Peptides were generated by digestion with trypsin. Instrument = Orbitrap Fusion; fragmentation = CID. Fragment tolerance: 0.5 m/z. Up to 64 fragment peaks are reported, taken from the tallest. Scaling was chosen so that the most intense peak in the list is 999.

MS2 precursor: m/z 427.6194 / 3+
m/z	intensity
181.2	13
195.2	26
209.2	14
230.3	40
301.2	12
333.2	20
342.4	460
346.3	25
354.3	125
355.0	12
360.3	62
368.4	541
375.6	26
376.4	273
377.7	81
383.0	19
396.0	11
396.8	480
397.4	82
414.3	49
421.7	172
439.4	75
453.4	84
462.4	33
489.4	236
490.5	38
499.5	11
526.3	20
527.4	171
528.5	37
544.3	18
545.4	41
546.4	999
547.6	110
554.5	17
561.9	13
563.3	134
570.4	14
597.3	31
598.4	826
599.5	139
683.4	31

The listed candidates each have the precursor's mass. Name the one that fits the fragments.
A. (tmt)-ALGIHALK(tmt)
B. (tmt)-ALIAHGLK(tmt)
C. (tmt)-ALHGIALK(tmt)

B. Count of matched b and y ions: 7 for A, 13 for B and 7 for C.

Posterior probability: 99%
Annotated peaks:
* 342.4 = y4++
* 368.4 = b5++
* 376.4 = y1
* 377.7 = y5++
* 396.8 = b6++
* 414.3 = b2
* 421.7 = precursor-H2O+++
* 453.4 = b7++
* 489.4 = y2
* 490.5 = y2 iso1
* 527.4 = b3
* 528.5 = b3 iso1
* 546.4 = y3
* 547.6 = y3 iso1
* 598.4 = b4
* 599.5 = b4 iso1
* 683.4 = y4